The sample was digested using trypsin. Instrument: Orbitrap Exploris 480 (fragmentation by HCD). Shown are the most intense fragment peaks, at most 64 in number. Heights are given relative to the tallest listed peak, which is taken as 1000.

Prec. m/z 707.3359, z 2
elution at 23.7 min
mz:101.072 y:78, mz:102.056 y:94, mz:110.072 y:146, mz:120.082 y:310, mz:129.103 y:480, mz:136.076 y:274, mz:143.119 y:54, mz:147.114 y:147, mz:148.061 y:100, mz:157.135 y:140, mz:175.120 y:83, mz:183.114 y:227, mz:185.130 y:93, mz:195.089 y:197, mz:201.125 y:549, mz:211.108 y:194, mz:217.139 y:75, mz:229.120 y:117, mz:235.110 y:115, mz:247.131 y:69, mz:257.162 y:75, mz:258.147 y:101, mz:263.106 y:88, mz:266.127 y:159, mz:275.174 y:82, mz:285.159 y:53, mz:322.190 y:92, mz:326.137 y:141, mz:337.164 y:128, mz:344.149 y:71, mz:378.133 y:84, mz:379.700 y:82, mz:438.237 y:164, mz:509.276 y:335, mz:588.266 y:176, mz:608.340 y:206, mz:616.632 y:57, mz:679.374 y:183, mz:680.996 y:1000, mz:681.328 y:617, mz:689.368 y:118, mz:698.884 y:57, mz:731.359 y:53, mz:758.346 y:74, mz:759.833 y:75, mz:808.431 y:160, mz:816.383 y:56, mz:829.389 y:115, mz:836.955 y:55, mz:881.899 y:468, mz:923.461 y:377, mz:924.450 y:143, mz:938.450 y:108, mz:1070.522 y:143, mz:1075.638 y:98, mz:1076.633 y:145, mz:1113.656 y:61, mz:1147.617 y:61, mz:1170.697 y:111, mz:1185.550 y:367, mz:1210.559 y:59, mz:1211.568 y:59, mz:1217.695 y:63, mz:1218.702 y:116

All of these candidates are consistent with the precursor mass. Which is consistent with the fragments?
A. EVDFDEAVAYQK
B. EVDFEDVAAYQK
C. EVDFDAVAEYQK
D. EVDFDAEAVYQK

A. The number of matched b and y ions is 12 for A, 10 for B, 9 for C and 10 for D.

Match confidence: 99%
Assigned peaks: a2 = 201.125, y1-18 = 129.103, y8 = 923.461, y10 = 1185.550, y4 = 509.276, immonium F = 120.082, immonium Y = 136.076, y5 = 608.340, b2-18 = 211.108, y6 = 679.374, y3 = 438.237, y7 = 808.431, y1 = 147.114, y9 = 1070.522, b3-18 = 326.137, b2 = 229.120, y2-17 = 258.147, a1 = 102.056, internal DFD = 378.133, y2 = 275.174, immonium Q = 101.072, y2-18 = 257.162, b3 = 344.149